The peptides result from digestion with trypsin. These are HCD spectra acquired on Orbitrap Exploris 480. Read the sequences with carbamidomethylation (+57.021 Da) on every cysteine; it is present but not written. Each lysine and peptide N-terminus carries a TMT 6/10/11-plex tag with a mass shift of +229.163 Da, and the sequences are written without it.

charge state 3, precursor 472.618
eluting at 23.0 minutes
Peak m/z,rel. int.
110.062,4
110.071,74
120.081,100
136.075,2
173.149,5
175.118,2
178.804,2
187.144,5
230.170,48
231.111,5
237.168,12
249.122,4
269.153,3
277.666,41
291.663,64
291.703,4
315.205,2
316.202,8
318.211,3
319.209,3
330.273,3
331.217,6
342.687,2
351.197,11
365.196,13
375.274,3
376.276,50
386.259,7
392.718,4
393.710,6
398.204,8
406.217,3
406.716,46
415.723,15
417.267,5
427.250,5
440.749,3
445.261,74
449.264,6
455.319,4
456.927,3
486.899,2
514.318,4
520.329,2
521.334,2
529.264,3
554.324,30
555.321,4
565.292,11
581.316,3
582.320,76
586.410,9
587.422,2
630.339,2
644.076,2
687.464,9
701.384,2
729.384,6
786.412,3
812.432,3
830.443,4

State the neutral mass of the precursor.
1414.832 Da, the result of (m/z minus 1.00728) times 3.

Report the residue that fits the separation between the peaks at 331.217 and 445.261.
Observed 114.044, residue mass 114.043, matched to asparagine (N).

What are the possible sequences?
1. TNHFTIPK (0.99)

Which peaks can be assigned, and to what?
ion	m/z
y1	376.276
y2^2+	237.168
y3	586.410
y4	687.464
b1	331.217
b2	445.261
b3	582.320
b3^2+	291.663
b4	729.384
b4^2+	365.196
b5	830.443
b5^2+	415.723
y2-18	455.319
b2-18	427.250
b3-17	565.292
b5-18	812.432
b5-18^2+	406.716
a2	417.267
a3	554.324
internal FT-18	231.111
internal FT	249.122
imm(H)	110.071
imm(F)	120.081
cleaved tag	230.170